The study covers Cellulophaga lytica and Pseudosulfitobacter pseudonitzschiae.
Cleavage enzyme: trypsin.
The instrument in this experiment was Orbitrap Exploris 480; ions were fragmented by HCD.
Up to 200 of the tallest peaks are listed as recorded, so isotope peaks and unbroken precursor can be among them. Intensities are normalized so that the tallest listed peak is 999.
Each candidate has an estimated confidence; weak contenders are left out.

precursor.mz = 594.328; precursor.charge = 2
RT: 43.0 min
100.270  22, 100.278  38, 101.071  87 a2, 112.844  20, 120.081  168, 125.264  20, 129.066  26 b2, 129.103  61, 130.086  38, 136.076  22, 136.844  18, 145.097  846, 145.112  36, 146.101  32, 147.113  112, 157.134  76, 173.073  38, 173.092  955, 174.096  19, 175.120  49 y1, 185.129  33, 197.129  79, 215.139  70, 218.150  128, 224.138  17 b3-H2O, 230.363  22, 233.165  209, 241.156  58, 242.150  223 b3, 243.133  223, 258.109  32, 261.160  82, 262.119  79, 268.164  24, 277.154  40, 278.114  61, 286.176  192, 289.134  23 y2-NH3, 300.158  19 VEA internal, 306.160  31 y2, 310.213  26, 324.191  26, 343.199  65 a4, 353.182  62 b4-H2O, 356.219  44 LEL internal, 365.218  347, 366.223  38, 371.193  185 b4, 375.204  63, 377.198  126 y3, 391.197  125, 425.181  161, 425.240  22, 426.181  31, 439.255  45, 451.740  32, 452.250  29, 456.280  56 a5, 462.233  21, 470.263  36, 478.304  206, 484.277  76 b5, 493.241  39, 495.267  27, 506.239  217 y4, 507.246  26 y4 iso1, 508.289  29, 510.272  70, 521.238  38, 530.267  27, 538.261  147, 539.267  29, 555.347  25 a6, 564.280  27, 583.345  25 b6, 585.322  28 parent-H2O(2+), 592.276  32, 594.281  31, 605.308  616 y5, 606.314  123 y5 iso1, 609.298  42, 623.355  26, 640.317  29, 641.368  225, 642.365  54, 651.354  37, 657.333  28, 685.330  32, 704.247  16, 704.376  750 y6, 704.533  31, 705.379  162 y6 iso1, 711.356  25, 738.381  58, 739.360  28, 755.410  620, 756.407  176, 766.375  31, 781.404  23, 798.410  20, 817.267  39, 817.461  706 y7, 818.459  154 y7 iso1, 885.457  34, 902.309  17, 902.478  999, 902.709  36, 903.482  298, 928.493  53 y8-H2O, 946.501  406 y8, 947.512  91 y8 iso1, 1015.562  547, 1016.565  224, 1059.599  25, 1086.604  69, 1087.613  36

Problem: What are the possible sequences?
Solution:
1. GALELVVEAMR [secure]

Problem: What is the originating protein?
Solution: 3-oxoacyl-(Acyl-carrier-protein) reductase (Celly_2664, F0R9Y6, Cellulophaga lytica), residues 149 to 159.

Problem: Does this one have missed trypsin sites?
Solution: It has none.

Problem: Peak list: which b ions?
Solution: b2, b3, b4, b5 and b6.